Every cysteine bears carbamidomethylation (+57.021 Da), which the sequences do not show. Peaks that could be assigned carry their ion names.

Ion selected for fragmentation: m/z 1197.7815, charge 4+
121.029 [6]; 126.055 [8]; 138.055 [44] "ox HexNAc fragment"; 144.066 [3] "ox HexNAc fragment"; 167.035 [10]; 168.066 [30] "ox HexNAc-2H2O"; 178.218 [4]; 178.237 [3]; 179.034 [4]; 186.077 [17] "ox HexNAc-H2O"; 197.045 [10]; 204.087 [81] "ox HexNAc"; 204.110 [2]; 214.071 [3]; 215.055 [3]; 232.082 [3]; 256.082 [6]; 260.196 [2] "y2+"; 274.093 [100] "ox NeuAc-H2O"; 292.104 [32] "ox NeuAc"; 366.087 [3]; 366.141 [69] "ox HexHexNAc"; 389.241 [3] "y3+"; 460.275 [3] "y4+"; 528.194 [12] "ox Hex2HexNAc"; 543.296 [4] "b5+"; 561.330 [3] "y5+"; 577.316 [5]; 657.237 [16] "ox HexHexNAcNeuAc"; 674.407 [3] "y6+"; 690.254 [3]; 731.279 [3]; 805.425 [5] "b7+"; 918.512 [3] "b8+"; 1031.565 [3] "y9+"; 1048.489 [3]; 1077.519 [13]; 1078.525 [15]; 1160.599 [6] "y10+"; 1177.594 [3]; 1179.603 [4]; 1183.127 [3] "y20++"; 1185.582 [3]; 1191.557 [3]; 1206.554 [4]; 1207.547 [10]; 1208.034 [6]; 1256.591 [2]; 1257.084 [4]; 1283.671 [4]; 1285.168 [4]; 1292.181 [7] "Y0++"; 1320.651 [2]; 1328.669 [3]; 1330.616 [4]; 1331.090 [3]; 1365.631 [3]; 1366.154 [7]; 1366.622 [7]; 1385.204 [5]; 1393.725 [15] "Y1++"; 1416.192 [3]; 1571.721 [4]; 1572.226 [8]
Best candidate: FAPNIYVLDYLN[+2204.7724]ETQQLTAELK (0.90)
Elemental formula: C203H319N33O98; Monoisotopic mass: 4787.0993 Da; Precursor mass error: -0.5 ppm; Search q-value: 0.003; Organism: Bos taurus

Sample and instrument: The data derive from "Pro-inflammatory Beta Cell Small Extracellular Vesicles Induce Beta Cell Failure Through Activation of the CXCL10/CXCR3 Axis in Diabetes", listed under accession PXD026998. The sample originates from Mus musculus. Experimental condition: strain: MIN6; material: small extracellular vesicles from beta cells; treatment: pro-inflammatory cytokines. The protein sample was treated with trypsin for digestion. Mass spectrometer: Orbitrap Fusion Lumos. Fragmentation method: HCD.